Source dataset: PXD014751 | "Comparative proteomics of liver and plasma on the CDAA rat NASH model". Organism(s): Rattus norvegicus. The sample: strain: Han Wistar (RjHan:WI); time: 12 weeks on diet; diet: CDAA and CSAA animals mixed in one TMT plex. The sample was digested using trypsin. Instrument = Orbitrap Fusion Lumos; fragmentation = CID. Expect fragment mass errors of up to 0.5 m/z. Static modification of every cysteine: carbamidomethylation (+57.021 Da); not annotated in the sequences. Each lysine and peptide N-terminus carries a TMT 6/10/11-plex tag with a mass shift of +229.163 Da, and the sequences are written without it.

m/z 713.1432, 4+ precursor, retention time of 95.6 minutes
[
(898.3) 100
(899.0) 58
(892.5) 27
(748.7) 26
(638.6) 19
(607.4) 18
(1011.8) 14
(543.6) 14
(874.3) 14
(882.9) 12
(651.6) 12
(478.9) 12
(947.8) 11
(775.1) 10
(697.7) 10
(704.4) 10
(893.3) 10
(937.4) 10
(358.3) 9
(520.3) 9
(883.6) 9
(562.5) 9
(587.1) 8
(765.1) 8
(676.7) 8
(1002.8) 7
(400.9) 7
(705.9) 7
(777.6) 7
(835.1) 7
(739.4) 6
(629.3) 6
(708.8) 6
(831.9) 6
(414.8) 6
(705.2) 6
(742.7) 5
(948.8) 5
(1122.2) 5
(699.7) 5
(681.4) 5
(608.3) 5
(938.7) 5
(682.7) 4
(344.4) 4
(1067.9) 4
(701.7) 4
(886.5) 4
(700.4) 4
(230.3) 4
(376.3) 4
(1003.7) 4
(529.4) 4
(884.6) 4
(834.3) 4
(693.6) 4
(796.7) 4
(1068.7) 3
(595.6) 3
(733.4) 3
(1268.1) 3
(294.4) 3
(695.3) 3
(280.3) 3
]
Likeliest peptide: KQIQESENIRVENSESGSK, firm, 99%
Modifications: only the fixed ones | Formula: C111[13C]12H208N31[15N]3O42 | Precursor error: -2.2 ppm | Intensity explained: 39% | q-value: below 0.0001 | Protein match: Myosin light chain kinase, smooth muscle (Mylk, D3ZFU9) | Location: 1319-1337 | Observed mass: 2848.544 Da | Order not shown by the fragments: K1-I3, N8-I9, N13-E15, G17-S18
Annotation:
mz,ion
358.3,y1-H2O or b2^2
376.3,y1
414.8,b3^2
478.9,b4^2 or y11^3
520.3,y3
543.6,b5^2
562.5,b10^3
587.1,b6^2
607.4,y4
608.3,y4 M+1
638.6,b12^3
651.6,b7^2
748.7,b15^3
765.1,b9^2
775.1,y12^2
882.9,y14^2
892.5,b11^2
937.4,y7
947.8,y15^2
1011.8,y16^2
1122.2,b15^2